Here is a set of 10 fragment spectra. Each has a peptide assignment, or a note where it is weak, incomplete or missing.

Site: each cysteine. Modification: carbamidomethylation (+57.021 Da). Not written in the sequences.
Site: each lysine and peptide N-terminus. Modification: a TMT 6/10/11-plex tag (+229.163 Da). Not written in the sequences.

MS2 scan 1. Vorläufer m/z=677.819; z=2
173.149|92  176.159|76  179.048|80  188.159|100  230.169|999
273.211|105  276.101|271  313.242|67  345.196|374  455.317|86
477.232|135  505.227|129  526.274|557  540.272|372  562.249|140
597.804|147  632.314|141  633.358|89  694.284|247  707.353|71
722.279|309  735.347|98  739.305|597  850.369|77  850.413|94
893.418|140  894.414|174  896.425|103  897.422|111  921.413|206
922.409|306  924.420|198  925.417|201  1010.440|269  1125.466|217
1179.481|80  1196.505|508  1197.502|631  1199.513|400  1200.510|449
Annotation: 179.048 y1 +C | 276.101 y2 +P | 633.358 y3 +K | 850.413 y5 +GC | 1010.440 y6 +C | 345.196 b1 +D | 505.227 b2 +C | 562.249 b3 +G | 722.279 b4 +C | 540.272 b5^2 +K | 477.232 a2 | 694.284 a4 | 735.347 internal-CGCK | 230.169 whole tag
Plausible peptides:
#1 DCGCKPC (99%)
Molecular formula: C48[13C]8H93N13[15N]2O17S3
Precursor neutral mass: 1353.623 Da

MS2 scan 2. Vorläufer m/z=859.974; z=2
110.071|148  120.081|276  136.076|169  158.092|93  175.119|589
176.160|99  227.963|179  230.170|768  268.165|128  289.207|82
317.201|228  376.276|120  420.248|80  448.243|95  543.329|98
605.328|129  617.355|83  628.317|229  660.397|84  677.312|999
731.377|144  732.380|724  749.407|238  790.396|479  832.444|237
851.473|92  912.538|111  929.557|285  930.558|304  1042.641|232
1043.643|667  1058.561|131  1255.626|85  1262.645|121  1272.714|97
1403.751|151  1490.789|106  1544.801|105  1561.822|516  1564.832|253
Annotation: 175.119 y1 +R | 929.557 y9 | 1042.641 y10 +L | 317.201 b1 +S | 448.243 b2 +M | 677.312 b4 +ND | 790.396 b5 +L | 158.092 y1-17 | 912.538 y9-17 | 289.207 a1 | 420.248 a2 | 268.165 internal-PLG | 120.081 imm F | 230.170 whole tag | 930.558 y9 iso1
Plausible peptides:
#1 SMNDLPLGFGVLAR (80%)
Precursor neutral mass: 1717.933 Da

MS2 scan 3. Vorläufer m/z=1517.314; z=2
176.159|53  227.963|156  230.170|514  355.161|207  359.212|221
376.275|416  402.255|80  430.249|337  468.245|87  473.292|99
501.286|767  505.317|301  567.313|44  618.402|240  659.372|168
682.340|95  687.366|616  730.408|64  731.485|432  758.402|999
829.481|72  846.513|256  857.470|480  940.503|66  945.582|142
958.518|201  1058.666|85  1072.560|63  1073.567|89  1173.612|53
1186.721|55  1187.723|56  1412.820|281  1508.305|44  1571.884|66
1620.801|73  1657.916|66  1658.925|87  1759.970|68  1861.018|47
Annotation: 376.275 y1 +K | 505.317 y2 +E | 618.402 y3 +I | 731.485 y4 +L | 846.513 y5 +D | 945.582 y6 +V | 1058.666 y7 +I | 1186.721 y8 +Q | 1412.820 y10 +PE | 1657.916 y13 +SGT | 359.212 b1 +E | 430.249 b2 +A | 501.286 b3 +A | 687.366 b4 +W | 758.402 b5 +A | 857.470 b6 +V | 958.518 b7 +T | 1072.560 b8 +N | 1173.612 b9 +T | 1620.801 b14 | 940.503 b7-18 | 402.255 a2 | 473.292 a3 | 659.372 a4 | 730.408 a5 | 829.481 a6 | 1508.305 parent-17^2 | 355.161 internal-PEQ | 468.245 internal-PEQI | 567.313 internal-PEQIV | 682.340 internal-PEQIVD | 230.170 whole tag | 1073.567 b8 iso1 | 1187.723 y8 iso1 | 1658.925 y13 iso1
Plausible peptides:
#1 EAAWAVTNTTTSGTPEQIVDLIEK isolated at M+1 (99%)
Molecular formula: C128[13C]8H220N30[15N]2O45
Precursor neutral mass: 3032.613 Da (M+1 peak)

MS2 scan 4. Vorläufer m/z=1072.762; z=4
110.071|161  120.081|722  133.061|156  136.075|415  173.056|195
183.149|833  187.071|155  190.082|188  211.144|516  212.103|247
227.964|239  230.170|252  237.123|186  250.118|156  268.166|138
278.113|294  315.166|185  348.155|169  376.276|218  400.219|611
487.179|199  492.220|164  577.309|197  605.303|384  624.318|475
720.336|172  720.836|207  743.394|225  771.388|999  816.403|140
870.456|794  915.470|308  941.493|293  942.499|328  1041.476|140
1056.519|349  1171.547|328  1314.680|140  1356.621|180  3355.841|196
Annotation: 133.061 y1 +N | 190.082 y2 +G | 400.219 y4 +PI | 1314.680 y13 | 624.318 b4 | 771.388 b5 +F | 870.456 b6 +V | 941.493 b7 +A | 1056.519 b8 +D | 1171.547 b9 +D | 1356.621 b11 +GQ | 173.056 y2-17 | 743.394 a5 | 183.149 internal-LP-28 | 187.071 internal-AD | 211.144 internal-LP | 212.103 internal-PN | 250.118 internal-NY-28 | 268.166 internal-PIG | 278.113 internal-NY | 315.166 internal-TVN | 492.220 internal-PEGAH | 605.303 internal-PEGAHL | 110.071 imm H | 120.081 imm F | 136.075 imm Y | 230.170 whole tag | 942.499 b7 iso1
Plausible peptides:
#1 GSYSFVADDGQTYTVNYIADENGFQPEGAHLPNVPIGN isolated at M+2 (80%)
#2 GSYSFVADDGQTYTVNYIADEN[Deamidated]GFQPEGAHLPNVPIGN isolated at M+1 (10%)
Precursor neutral mass: 4287.019 Da (M+2 peak)

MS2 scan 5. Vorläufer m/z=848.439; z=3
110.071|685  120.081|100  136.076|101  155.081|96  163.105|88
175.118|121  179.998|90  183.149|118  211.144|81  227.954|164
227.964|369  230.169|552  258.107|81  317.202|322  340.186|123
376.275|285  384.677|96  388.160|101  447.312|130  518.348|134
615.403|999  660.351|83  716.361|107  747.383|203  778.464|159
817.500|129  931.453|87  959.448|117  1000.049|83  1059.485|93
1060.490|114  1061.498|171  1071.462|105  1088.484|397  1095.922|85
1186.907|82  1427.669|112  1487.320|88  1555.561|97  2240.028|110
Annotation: 376.275 y1 +K | 447.312 y2 +A | 518.348 y3 +A | 615.403 y4 +P | 778.464 y5 +Y | 317.202 b1 +S | 716.361 b5 | 959.448 b7 +NE | 1088.484 b8 +E | 1427.669 b11 +PIE | 1071.462 b8-17 | 931.453 a7 | 1060.490 a8 | 155.081 internal-PG | 183.149 internal-PI-28 | 211.144 internal-PI | 340.186 internal-EPI | 388.160 internal-SHY | 110.071 imm H | 136.076 imm Y | 230.169 whole tag | 1061.498 a8 iso1
Plausible peptides:
#1 SPGMNNEEPIELSHYPAAK isolated at M+1 (99%)
Molecular formula: C106[13C]8H178N26[15N]2O35S
Precursor neutral mass: 2542.295 Da (M+1 peak)

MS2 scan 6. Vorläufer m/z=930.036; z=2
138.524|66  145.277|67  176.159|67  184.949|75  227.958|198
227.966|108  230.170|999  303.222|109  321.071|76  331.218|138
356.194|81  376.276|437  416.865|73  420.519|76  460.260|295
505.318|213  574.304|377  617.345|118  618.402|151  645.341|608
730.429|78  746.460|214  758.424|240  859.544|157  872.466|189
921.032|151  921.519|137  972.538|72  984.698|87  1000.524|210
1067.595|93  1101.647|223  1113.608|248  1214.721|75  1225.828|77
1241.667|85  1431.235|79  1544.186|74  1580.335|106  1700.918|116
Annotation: 376.276 y1 +K | 505.318 y2 +E | 618.402 y3 +L | 746.460 y4 +Q | 859.544 y5 +I | 1101.647 y7 +NQ | 1214.721 y8 +I | 331.218 b1 +T | 460.260 b2 +E | 574.304 b3 +N | 645.341 b4 +A | 758.424 b5 +I | 872.466 b6 +N | 1000.524 b7 +Q | 1113.608 b8 +I | 1241.667 b9 +Q | 303.222 a1 | 617.345 a4 | 730.429 a5 | 921.032 parent-18^2 | 921.519 parent-17^2 | 356.194 internal-INQ | 230.170 whole tag
Plausible peptides:
#1 TENAINQIQLEK (99%)
Molecular formula: C75[13C]8H141N19[15N]2O26
Precursor neutral mass: 1858.057 Da

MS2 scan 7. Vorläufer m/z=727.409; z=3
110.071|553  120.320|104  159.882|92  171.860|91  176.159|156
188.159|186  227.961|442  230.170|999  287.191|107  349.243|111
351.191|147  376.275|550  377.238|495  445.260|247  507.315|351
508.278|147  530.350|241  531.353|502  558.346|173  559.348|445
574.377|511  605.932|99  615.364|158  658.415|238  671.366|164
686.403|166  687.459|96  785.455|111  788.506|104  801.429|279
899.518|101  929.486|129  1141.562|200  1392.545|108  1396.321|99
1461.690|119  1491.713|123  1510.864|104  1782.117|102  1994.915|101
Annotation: 376.275 y1 +K | 574.377 y3 +PT | 687.459 y4 +I | 788.506 y5 +T | 615.364 b4 | 686.403 b5 +A | 801.429 b6 +D | 929.486 b7 +Q | 1141.562 b9 +PD | 110.071 imm H | 230.170 whole tag
Plausible peptides:
#1 AQSVADQPDLHTIPTK isolated at M+1 (99%)
Molecular formula: C90[13C]8H161N23[15N]2O30
Precursor neutral mass: 2179.205 Da (M+1 peak)

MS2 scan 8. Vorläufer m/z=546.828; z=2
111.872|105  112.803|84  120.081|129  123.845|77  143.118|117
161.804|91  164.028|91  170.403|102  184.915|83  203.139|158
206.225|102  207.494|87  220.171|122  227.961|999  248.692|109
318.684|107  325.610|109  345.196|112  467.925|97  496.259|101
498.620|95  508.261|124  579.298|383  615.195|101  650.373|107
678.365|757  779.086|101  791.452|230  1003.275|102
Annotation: 203.139 y2 +AL | 345.196 b1 +D | 508.261 b2 +Y | 579.298 b3 +A | 678.365 b4 +V | 791.452 b5 +L | 650.373 a4
Plausible peptides:
#1 DYAVLVAL (99%)
Molecular formula: C49[13C]4H86N9[15N]O14
Precursor neutral mass: 1091.641 Da

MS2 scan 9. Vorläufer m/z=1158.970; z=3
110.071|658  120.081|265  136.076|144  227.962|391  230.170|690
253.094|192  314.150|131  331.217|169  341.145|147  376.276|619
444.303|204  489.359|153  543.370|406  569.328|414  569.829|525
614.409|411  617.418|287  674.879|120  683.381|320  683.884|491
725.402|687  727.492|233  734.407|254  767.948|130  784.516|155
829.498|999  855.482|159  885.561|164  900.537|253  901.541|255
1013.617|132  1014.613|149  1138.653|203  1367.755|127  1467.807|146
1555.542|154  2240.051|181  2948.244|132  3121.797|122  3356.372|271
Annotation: 376.276 y1 +K | 489.359 y2 +I | 617.418 y3 +Q | 829.498 y5 +PD | 900.537 y6 +A | 1013.617 y7 +L | 331.217 b1 +T | 444.303 b2 +L | 543.370 b3 +V | 614.409 b4 +A | 727.492 b5 +I | 784.516 b6 +G | 885.561 b7 +T | 569.328 b9^2 +HD | 683.381 b11^2 +LD | 253.094 internal-HD | 341.145 internal-PDQ | 110.071 imm H | 120.081 imm F | 136.076 imm Y | 230.170 whole tag | 569.829 b9^2 iso1 | 683.884 b11^2 iso1 | 901.541 y6 iso1 | 1014.613 y7 iso1
Plausible peptides:
#1 TLVAIGTHDLDTLQGPFSYEALAPDQIK isolated at M+3 (98%)
Molecular formula: C152[13C]8H253N35[15N]2O48
Precursor neutral mass: 3473.888 Da (M+3 peak)

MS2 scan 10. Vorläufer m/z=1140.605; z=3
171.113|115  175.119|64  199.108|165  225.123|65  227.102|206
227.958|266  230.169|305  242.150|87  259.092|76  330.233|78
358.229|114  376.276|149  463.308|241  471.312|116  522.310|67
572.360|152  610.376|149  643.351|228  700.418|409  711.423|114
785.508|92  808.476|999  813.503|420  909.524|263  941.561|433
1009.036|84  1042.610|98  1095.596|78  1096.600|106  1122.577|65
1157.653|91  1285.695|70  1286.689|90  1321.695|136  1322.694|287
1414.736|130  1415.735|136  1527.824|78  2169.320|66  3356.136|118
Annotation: 376.276 y1 +K | 463.308 y2 +S | 610.376 y3 +F | 711.423 y4 +T | 808.476 y5 +P | 909.524 y6 +T | 1095.596 y7 +W | 1321.695 y9 +PE | 358.229 b1 +Q | 471.312 b2 +L | 572.360 b3 +T | 700.418 b4 +Q | 813.503 b5 +L | 941.561 b6 +Q | 1042.610 b7 +T | 1285.695 b9 +NE | 1414.736 b10 +E | 1527.824 b11 +L | 330.233 a1 | 785.508 a5 | 171.113 internal-LG | 199.108 internal-TP | 227.102 internal-PE | 242.150 internal-QL | 259.092 internal-EE | 230.169 whole tag | 1096.600 y7 iso1 | 1286.689 b9 iso1 | 1322.694 y9 iso1 | 1415.735 b10 iso1
Plausible peptides:
#1 QLTQLQTNEELGLQASNPEWTPTFSK isolated at M+1 (98%)
Molecular formula: C146[13C]8H242N36[15N]2O49
Precursor neutral mass: 3418.793 Da (M+1 peak)

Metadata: Taxon: Drosophila melanogaster. Conditions of this sample: material: embryos; time: 18-24 h after egg laying; extract: anti-HA immunoprecipitation; mixed conditions: BRWD3-HA IP and Oregon-R control IP, 3 replicates each. Digest: trypsin. For these measurements the instrument was Orbitrap Fusion and fragmentation was done by HCD.